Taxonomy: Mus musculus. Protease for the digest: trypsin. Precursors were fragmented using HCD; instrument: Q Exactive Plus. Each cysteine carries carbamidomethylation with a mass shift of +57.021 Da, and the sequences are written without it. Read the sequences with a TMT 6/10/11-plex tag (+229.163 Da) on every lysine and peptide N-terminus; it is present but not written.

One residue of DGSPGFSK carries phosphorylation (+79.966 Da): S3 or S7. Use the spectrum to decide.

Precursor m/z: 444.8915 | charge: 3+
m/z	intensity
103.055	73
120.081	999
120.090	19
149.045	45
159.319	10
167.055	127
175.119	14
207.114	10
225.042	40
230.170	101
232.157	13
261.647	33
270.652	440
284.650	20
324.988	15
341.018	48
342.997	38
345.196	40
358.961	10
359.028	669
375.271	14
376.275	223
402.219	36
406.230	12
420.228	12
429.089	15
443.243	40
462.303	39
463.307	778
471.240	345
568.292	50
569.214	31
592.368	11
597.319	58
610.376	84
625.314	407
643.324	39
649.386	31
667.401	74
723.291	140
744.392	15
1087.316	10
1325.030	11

The ion evidence from y2 at 463.307, y3 at 610.376 and b5 at 723.291 matches a modified S3 and not a modification on S7. The modification is on S3: DGS(ph)PGFSK.

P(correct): 99%
Peaks accounted for:
mz,ion
120.081,imm F
230.170,whole tag
232.157,y2(2+)
345.196,b1
376.275,y1
402.219,b2
463.307,y2
471.240,b3-H3PO4
568.292,b4-H3PO4
569.214,b3
592.368,y3-H2O
610.376,y3
625.314,b5-H3PO4
649.386,y4-H2O
667.401,y4
723.291,b5